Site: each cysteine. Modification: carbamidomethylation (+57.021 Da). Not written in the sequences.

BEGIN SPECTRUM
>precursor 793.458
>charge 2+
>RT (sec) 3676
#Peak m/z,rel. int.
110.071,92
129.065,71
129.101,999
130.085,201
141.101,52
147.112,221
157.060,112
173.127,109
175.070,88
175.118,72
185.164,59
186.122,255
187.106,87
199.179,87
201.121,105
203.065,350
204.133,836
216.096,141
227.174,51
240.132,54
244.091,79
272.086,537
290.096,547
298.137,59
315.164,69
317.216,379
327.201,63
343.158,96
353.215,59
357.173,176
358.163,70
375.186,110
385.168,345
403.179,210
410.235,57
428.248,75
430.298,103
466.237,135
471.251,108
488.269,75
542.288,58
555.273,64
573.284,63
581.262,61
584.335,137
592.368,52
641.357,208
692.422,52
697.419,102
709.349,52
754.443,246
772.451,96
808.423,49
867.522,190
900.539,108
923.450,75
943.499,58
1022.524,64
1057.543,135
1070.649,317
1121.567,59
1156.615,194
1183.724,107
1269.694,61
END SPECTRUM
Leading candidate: SDSLIGLKENVIIGK [99%]
Modifications: none
Explained intensity: 77%
Protein: DNA-directed RNA polymerase subunit beta' (rpoC, Q8CJT1)
Residues: 1225-1239
Residues whose order the peaks leave open: S1-D2
Assigned peaks:
mz,ion
129.101,y1-H2O
130.085,y1-NH3
147.112,y1
173.127,internal SL-CO
175.070,a2
186.122,y2-H2O
187.106,y2-NH3
199.179,internal LI-CO
201.121,internal SL
203.065,b2
204.133,y2
216.096,internal EN-CO
227.174,internal LI
244.091,internal EN
272.086,b3-H2O
290.096,b3
317.216,y3
327.201,internal NVI
343.158,internal ENV
375.186,a4
385.168,b4-H2O
403.179,b4
428.248,internal GLKE
430.298,y4
471.251,internal KENV
555.273,b6-H2O
573.284,b6
592.368,y11++
692.422,y13++
754.443,y7-H2O
772.451,y7
900.539,y8
943.499,b9
1057.543,b10
1070.649,y10
1156.615,b11
1183.724,y11
1269.694,b12

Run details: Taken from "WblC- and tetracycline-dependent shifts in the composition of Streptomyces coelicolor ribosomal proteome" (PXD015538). Sample from Streptomyces coelicolor A3(2). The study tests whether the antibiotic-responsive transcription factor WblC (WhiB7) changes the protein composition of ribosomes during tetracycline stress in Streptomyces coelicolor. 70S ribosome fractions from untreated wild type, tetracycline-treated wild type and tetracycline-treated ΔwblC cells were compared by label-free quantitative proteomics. Sample conditions: strain: A3(2); material: 70S ribosome fraction; genotype: wblC deletion mutant; treatment: tetracycline; dose: 0.25 µg/ml; time: 2 h. Proteins were proteolysed with trypsin. Instrument and fragmentation method: Q Exactive, HCD.